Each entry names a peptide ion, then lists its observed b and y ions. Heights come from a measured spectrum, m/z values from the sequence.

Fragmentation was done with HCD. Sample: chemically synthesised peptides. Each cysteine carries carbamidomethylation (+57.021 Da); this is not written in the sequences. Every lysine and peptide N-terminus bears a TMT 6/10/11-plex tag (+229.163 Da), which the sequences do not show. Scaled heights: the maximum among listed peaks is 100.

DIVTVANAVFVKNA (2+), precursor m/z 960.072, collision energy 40
345.197 100 b(1)
458.281 62 b(2)
557.350 45 b(3)
561.356 30 y(3)
658.397 42 b(4)
660.424 15 y(4)
757.466 16 b(5)
807.493 16 y(5)
828.503 14 b(6)
906.561 4 y(6)
915.548 3 b(13)++
942.546 12 b(7)
977.598 3 y(7)
1013.583 13 b(8)
1091.641 4 y(8)
1112.651 7 b(9)
1162.678 4 y(9)
1259.720 3 b(10)
1261.747 4 y(10)

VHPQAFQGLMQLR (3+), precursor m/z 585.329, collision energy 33
175.119 15 y(1)
282.179 4 b(3)++
288.203 6 y(2)
329.239 24 b(1)
346.208 67 b(4)++
359.207 4 y(6)++
381.727 59 b(5)++
455.261 19 b(6)++
466.298 100 b(2)
519.290 15 b(7)++
547.302 14 y(4)
547.801 12 b(8)++
563.350 7 b(3)
604.343 5 b(9)++
644.845 20 y(11)++
660.386 8 y(5)
691.409 23 b(4)
717.408 55 y(6)
762.446 5 b(5)
845.466 30 y(7)
992.535 23 y(8)
1063.572 25 y(9)

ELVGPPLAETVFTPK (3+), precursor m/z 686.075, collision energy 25
376.276 19 y(1)
473.328 100 y(2)
571.365 17 b(3)
574.376 34 y(3)
628.387 16 b(4)
721.445 90 y(4)
820.513 11 y(5)
935.576 21 b(7)
1006.613 11 b(8)
1135.656 8 b(9)
1236.704 5 b(10)
1335.772 5 b(11)

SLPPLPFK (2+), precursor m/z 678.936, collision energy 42
317.202 100 b(1)
376.276 30 y(1)
430.286 51 b(2)
523.344 7 y(2)
527.339 6 b(3)
620.397 66 y(3)
624.392 1 b(4)
733.481 5 y(4)
737.476 4 b(5)
830.534 8 y(5)
927.586 10 y(6)

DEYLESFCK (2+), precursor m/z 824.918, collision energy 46
345.197 84 b(1)
376.276 15 y(1)
474.240 100 b(2)
536.306 14 y(2)
637.303 54 b(3)
683.375 5 y(3)
750.387 19 b(4)
770.407 6 y(4)
879.430 13 b(5)
899.449 2 y(5)
966.462 4 b(6)